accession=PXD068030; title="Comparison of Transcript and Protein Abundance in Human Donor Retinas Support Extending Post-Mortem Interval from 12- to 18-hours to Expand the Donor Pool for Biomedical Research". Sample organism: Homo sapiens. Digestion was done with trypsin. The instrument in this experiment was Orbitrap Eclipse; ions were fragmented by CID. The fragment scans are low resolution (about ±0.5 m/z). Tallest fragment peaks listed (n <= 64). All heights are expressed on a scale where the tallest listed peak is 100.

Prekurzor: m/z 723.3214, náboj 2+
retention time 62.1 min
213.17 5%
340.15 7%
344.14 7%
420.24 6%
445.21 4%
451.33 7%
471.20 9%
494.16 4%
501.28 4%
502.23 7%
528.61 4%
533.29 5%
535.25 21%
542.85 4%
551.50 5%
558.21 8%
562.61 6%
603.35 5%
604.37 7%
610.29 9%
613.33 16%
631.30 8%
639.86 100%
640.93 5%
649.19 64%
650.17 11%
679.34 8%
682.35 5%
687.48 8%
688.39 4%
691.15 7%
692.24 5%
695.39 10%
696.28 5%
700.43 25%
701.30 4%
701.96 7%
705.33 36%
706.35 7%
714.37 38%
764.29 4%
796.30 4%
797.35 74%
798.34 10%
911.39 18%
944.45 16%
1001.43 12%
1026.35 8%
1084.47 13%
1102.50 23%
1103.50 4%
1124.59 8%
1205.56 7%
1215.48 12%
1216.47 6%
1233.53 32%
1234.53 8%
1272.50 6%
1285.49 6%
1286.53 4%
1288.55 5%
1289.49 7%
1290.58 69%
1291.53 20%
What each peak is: 213.17 y2, 344.14 y3, 445.21 y4, 502.23 y5, 649.19 y6, 764.29 y7, 911.39 y8, 1026.35 y9, 420.24 b1, 535.25 b2, 682.35 b3, 797.35 b4, 944.45 b5, 1001.43 b6, 1102.50 b7, 1233.53 b8, 1290.58 b9, 631.30 y6-H2O, 1084.47 b7-H2O, 1215.48 b8-H2O, 1272.50 b9-H2O, 1205.56 a8, 714.37 parent-H2O^2, 650.17 y6+i, 798.34 b4+i, 1103.50 b7+i, 1216.47 b8-H2O+i, 1234.53 b8+i, 1291.53 b9+i
Putative IDs: {"[TMTpro]-DDFDFGTMGH": 0.99}
Modified residues: a TMTpro tag on the N-terminus | Chemical formula: C57[13C]7H89N13[15N]2O21S | Mass error: +2.0 ppm | Matched intensity: 59% | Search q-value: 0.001 | Peptide ends: one end was not made by the enzyme